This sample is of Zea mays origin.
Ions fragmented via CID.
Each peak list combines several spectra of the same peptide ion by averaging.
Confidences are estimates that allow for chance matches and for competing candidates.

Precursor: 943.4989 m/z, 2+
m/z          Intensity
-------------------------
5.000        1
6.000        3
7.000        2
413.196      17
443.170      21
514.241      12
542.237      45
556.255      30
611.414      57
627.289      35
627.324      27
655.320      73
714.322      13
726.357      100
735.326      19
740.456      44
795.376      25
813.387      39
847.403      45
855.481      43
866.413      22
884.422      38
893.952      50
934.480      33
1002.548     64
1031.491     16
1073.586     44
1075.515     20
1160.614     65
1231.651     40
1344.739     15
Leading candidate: VPSEELASAFDEPLIIR (secure, 99%)
Modifications: none
Explained intensity: 90%
Order not fixed by the main ion series: P2-E4, P13-R17
Fragment annotation: y5+ at 611.414; y6+ at 740.456; y7+ at 855.481; y8+ at 1002.548; y9+ at 1073.586; y10+ at 1160.614; y11+ at 1231.651; y12+ at 1344.739; y16++ at 893.952; b4+ at 413.196; b5+ at 542.237; b6+ at 655.320; b7+ at 726.357; b8+ at 813.387; b9+ at 884.422; b10+ at 1031.491; b8-H2O+ at 795.376; b9-H2O+ at 866.413; a5+ at 514.241; a6+ at 627.324; precursor-H2O++ at 934.480; int. PSEE at 443.170; int. PSEEL at 556.255; int. PSEELA at 627.289